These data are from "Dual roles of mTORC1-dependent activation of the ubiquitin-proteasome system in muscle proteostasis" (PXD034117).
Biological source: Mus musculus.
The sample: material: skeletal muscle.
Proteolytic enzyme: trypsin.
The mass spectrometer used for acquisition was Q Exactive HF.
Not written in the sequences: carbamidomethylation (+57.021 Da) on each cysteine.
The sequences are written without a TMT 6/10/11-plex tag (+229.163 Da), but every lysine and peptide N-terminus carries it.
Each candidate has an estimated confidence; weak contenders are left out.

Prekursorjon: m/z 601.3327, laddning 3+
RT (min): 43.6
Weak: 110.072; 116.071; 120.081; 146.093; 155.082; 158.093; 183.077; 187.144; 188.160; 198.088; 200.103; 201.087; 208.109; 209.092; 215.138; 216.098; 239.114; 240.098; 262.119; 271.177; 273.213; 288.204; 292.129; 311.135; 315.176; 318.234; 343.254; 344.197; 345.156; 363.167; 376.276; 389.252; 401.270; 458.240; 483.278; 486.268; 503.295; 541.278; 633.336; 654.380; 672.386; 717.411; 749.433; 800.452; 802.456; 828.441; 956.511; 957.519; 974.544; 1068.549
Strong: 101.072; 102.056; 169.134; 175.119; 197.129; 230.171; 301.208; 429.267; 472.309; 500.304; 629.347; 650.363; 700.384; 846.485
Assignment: AQAEAQQPVFNTLR
Match probability: 0.99
Precursor mass error: +4.3 ppm
Intensity explained: 89%
Cleavages seen: 13 of 13
Taxon: Mus musculus
Measured neutral mass: 1800.976 Da
Order taken from the database: none
Fragment matches:
101.072: Q immonium
102.056: E immonium
120.081: F immonium
158.093: y1-NH3
169.134: int PV-CO
175.119: y1
183.077: int AE-H2O
187.144: int TL-CO
197.129: int PV
198.088: int NT-H2O
200.103: int QA
201.087: int AE
215.138: int TL
216.098: int NT
230.171: tag ion
262.119: int FN
271.177: y2-NH3
273.213: a1
288.204: y2
301.208: b1
344.197: int PVF
345.156: int FNT-H2O
363.167: int FNT
389.252: y3
401.270: a2
429.267: b2
458.240: int PVFN
472.309: a3
483.278: b3-NH3
486.268: y4-NH3
500.304: b3
503.295: y4
629.347: b4
633.336: y5-NH3
650.363: y5
672.386: a5
700.384: b5
749.433: y6
800.452: a6
828.441: b6
846.485: y7
956.511: b7
957.519: y8-NH3
974.544: y8